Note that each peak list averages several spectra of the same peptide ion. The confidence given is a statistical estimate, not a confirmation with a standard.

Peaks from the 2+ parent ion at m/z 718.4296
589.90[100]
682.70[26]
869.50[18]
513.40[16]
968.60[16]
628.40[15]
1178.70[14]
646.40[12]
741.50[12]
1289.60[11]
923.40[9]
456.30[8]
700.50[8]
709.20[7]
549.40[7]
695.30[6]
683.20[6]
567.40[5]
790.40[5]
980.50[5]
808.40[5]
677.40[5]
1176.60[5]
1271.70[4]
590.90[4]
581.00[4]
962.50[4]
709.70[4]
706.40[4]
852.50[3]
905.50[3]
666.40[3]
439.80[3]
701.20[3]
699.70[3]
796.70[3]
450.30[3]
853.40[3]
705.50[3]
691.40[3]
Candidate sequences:
  GSLPIVQLDGPVLK: secure
Modified residues: none; Molecular formula: C66H114N16O19; Explained intensity: 77%; Bonds covered: 10 of 13; Protein match: Probable phosphoadenosine phosphosulfate reductase (met16, Q10270); Protein positions: 166-179; Species: Schizosaccharomyces pombe; Order not fixed by the main ion series: G1-S2, P4-I5, P11-V12
Peak annotations: b5-H2O (450.30), y4 (456.30), y5 (513.40), b6-H2O (549.40), b6 (567.40), y11^2 (589.90), y6 (628.40), y12^2 (646.40), b7-H2O (677.40), b7 (695.30), y7 (741.50), b8-H2O (790.40), b8 (808.40), y8-NH3 (852.50), y8 (869.50), b9-H2O (905.50), b9 (923.40), b10-H2O (962.50), y9 (968.60), b10 (980.50), b12 (1176.60), y11 (1178.70), b13-H2O (1271.70), b13 (1289.60)

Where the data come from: Organism(s): Schizosaccharomyces pombe. Spectra were acquired by CID fragmentation. The fragment scans are low resolution (about ±0.5 m/z).